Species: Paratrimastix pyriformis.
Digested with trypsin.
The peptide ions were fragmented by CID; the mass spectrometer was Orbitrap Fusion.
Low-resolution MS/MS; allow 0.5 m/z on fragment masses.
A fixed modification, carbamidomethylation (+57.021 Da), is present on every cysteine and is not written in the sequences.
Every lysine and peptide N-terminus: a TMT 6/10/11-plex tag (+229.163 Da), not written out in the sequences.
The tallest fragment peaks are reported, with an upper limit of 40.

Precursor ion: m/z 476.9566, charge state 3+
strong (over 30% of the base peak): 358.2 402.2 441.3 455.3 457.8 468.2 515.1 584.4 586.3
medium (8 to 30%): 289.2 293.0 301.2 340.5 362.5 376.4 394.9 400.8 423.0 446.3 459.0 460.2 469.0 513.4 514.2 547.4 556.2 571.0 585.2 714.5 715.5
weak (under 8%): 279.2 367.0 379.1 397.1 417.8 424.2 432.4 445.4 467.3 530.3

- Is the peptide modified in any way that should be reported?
  No, there is none to report.

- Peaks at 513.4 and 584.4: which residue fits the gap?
  It works out to 71.0, which fits alanine (A) (residue mass 71.0).

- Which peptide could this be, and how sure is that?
  ALVAMQAILNR
How sure: firm, 99%
Next best: none

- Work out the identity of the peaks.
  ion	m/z
b7 2+	457.8
y3	402.2
b4	584.4
b5 2+ or y6 2+	358.2
y5	586.3
b8 2+	514.2
b9 2+	571.0
y6	714.5
y2	289.2
b1	301.2
b3	513.4

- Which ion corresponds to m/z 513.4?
  Peak m/z 513.4 -> b3: the first 3 residues (ALV), charge 1+.